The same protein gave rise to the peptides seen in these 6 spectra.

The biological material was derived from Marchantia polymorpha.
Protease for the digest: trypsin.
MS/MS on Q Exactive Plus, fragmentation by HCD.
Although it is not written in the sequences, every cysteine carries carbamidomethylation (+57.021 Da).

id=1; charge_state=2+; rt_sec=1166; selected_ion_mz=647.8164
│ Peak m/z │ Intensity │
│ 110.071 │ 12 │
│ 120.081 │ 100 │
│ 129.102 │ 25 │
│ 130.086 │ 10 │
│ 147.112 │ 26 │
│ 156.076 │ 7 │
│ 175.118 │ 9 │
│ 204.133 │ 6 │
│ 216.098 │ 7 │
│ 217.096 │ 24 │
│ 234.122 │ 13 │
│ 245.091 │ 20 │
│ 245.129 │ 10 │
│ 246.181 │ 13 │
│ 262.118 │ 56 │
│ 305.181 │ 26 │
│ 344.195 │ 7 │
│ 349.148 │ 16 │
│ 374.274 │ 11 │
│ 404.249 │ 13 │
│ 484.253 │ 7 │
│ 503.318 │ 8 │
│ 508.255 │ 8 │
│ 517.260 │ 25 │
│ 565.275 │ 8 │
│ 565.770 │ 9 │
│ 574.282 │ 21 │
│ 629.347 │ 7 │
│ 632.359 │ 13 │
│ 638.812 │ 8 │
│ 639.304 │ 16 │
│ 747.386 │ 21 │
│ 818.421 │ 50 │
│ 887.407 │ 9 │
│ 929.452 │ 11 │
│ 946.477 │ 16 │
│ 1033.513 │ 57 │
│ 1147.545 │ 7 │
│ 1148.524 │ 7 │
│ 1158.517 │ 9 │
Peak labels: 147.112 (y1) | 246.181 (y2) | 374.274 (y3) | 503.318 (y4) | 632.359 (y5) | 747.386 (y6) | 818.421 (y7) | 946.477 (y8) | 1033.513 (y9) | 517.260 (y9^2+) | 1147.545 (y10) | 574.282 (y10^2+) | 262.118 (b2) | 349.148 (b3) | 1148.524 (b10) | 129.102 (y1-H2O) | 130.086 (y1-NH3) | 929.452 (y8-NH3) | 508.255 (y9-H2O^2+) | 565.275 (y10-H2O^2+) | 245.091 (b2-NH3) | 234.122 (a2) | 638.812 (p-H2O^2+) | 639.304 (p-NH3^2+) | 216.098 (int. SQ) | 120.081 (imm F)
Top candidate: FNSQADEEKVK
ID confidence: high, 99%

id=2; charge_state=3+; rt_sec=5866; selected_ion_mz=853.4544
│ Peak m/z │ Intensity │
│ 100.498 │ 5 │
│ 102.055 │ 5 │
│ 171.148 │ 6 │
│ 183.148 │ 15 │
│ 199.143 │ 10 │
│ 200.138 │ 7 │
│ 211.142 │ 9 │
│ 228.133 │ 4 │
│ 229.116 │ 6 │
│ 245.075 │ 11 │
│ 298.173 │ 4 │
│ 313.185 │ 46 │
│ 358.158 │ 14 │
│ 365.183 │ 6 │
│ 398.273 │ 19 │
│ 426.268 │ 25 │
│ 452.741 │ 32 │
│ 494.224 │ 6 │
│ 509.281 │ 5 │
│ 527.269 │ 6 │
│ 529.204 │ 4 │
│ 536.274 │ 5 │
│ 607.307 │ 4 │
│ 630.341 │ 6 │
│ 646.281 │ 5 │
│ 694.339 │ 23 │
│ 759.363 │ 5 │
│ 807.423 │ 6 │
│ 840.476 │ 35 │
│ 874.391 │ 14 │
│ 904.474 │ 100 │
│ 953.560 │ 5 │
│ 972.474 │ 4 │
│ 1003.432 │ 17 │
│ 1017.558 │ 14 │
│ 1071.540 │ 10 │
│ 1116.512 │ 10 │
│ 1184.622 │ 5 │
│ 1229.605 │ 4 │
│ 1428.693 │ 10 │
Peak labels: 365.183 (y3) | 494.224 (y4) | 607.307 (y5) | 694.339 (y6) | 807.423 (y7) | 904.474 (y8) | 452.741 (y8^2+) | 1017.558 (y9) | 509.281 (y9^2+) | 630.341 (y11^2+) | 199.143 (b2) | 313.185 (b3) | 426.268 (b4) | 972.474 (b9) | 1071.540 (b10) | 1184.622 (b11) | 1428.693 (b13) | 200.138 (y2-H2O) | 840.476 (y8-CH4SO) | 953.560 (y9-CH4SO) | 171.148 (a2) | 398.273 (a4) | 183.148 (int. IP-CO) | 211.142 (int. IP) | 228.133 (int. NI) | 229.116 (int. LD) | 245.075 (int. DE) | 298.173 (int. PIS) | 358.158 (int. LDE) | 646.281 (int. PNSM(ox)TV) | 102.055 (imm E)
Top candidate: VVNIPNSM(ox)TVLDELLPISIEM(ox)AK
ID confidence: high, 99%

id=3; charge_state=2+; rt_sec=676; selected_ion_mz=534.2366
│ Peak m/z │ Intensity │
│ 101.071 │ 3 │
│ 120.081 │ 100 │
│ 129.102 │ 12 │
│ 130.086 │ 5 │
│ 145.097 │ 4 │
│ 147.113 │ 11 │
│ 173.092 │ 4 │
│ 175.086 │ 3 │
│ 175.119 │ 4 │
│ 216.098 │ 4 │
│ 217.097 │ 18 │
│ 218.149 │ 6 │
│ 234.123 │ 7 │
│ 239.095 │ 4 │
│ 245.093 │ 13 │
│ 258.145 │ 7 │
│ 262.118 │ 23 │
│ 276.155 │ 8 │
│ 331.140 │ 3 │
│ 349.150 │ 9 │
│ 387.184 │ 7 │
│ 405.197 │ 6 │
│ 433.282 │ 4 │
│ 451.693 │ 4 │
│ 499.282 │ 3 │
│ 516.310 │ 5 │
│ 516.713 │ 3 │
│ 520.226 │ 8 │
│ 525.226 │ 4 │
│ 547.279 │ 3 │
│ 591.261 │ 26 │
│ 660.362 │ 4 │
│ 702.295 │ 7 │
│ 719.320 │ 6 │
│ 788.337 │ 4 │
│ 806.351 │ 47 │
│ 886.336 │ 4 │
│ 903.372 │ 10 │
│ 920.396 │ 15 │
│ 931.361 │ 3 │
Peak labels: 147.113 (y1) | 276.155 (y2) | 405.197 (y3) | 520.226 (y4) | 591.261 (y5) | 719.320 (y6) | 806.351 (y7) | 920.396 (y8) | 262.118 (b2) | 349.150 (b3) | 129.102 (y1-H2O) | 130.086 (y1-NH3) | 258.145 (y2-H2O) | 387.184 (y3-H2O) | 702.295 (y6-NH3) | 788.337 (y7-H2O) | 903.372 (y8-NH3) | 451.693 (y8-H2O^2+) | 245.093 (b2-NH3) | 331.140 (b3-H2O) | 234.123 (a2) | 525.226 (p-H2O^2+) | 216.098 (int. SQ) | 101.071 (imm Q) | 120.081 (imm F)
Top candidate: FNSQADEEK
ID confidence: high, 99%

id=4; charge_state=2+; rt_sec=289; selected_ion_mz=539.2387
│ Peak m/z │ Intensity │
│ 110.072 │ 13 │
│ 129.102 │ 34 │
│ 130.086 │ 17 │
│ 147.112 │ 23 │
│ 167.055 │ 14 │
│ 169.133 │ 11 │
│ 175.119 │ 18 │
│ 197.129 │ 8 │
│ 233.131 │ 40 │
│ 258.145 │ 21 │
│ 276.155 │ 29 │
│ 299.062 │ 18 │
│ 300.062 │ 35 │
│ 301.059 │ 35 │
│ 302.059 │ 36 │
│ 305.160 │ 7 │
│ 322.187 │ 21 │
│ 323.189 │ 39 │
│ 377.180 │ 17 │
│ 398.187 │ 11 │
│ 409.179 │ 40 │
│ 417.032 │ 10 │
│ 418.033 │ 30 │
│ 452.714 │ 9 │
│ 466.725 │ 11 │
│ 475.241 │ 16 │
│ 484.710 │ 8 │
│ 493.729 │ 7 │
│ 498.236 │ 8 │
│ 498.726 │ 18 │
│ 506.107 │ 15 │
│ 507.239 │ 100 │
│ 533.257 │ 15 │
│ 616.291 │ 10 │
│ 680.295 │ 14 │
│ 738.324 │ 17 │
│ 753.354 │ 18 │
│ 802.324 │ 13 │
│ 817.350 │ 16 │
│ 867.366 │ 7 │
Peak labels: 147.112 (y1) | 276.155 (y2) | 533.257 (y5) | 680.295 (y6) | 817.350 (y7) | 409.179 (y7^2+) | 398.187 (b3) | 802.324 (b7) | 129.102 (y1-H2O) | 130.086 (y1-NH3) | 258.145 (y2-H2O) | 616.291 (y6-CH4SO) | 753.354 (y7-CH4SO) | 377.180 (y7-CH4SO^2+) | 197.129 (b2-CH4SO) | 738.324 (b7-CH4SO) | 867.366 (b8-CH4SO) | 233.131 (a2) | 507.239 (p-CH4SO^2+) | 110.072 (imm H)
Top candidate: M(ox)LHM(ox)AGEEK
ID confidence: high, 99%

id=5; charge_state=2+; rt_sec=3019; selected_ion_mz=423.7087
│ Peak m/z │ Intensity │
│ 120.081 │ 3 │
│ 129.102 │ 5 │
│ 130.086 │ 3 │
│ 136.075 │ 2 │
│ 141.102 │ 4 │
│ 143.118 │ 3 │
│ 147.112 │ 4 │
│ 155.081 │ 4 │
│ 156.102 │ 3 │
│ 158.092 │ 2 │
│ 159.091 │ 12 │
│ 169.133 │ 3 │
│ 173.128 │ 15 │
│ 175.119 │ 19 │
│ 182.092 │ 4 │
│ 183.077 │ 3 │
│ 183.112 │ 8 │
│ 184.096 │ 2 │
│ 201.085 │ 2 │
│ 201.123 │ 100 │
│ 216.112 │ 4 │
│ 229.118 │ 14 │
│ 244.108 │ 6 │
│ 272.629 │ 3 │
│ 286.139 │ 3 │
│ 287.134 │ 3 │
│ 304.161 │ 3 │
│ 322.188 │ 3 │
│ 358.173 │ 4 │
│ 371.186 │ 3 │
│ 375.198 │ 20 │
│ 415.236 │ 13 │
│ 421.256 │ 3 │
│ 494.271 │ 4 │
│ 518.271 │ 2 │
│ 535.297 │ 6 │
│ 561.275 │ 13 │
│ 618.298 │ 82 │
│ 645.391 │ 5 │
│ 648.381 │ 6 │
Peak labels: 175.119 (y1) | 304.161 (y2) | 375.198 (y3) | 561.275 (y4) | 618.298 (y5) | 229.118 (b2) | 286.139 (b3) | 158.092 (y1-NH3) | 287.134 (y2-NH3) | 358.173 (y3-NH3) | 272.629 (y4-NH3^2+) | 201.123 (a2) | 183.077 (int. AE-H2O) | 201.085 (int. AE) | 216.112 (int. GW-CO) | 244.108 (int. GW) | 159.091 (imm W)
Top candidate: DLGWAER
ID confidence: high, 99%

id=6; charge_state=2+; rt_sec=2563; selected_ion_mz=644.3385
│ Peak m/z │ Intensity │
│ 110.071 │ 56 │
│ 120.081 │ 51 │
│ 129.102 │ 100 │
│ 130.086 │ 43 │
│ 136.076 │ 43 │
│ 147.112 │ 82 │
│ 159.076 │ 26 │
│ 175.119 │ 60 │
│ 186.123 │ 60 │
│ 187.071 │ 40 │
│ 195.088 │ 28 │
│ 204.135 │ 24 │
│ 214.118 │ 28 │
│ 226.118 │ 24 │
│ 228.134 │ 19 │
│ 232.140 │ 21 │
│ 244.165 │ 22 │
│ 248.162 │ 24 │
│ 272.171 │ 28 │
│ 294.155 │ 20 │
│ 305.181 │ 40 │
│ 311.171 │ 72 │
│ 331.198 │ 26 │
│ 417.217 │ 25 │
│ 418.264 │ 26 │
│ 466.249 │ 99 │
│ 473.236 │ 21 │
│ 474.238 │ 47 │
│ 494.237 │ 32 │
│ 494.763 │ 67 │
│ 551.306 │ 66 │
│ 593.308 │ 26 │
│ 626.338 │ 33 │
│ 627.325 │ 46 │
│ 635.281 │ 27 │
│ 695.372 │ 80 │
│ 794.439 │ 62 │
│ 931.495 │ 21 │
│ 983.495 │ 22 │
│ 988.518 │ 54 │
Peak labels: 147.112 (y1) | 248.162 (y2) | 305.181 (y3) | 418.264 (y4) | 695.372 (y6) | 794.439 (y7) | 931.495 (y8) | 466.249 (y8^2+) | 988.518 (y9) | 494.763 (y9^2+) | 551.306 (y10^2+) | 187.071 (b2) | 494.237 (b5) | 593.308 (b6) | 983.495 (b9) | 129.102 (y1-H2O) | 130.086 (y1-NH3) | 159.076 (a2) | 195.088 (int. GH) | 228.134 (int. NI) | 294.155 (int. GHV) | 110.071 (imm H) | 136.076 (imm Y)
Top candidate: GEIGHVYNIGTK
ID confidence: high, 99%

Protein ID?
UDP-glucose 4,6-dehydratase (AXG93_4666s1170, A0A176W4M3).

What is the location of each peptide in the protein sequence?
GEIGHVYNIGTK (247-258), DLGWAER (304-310), MLHMAGEEK (344-352), FNSQADEEK (353-361), FNSQADEEKVK (353-363), VVNIPNSMTVLDELLPISIEMAK (572-594).

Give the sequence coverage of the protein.
62/683 residues (9%).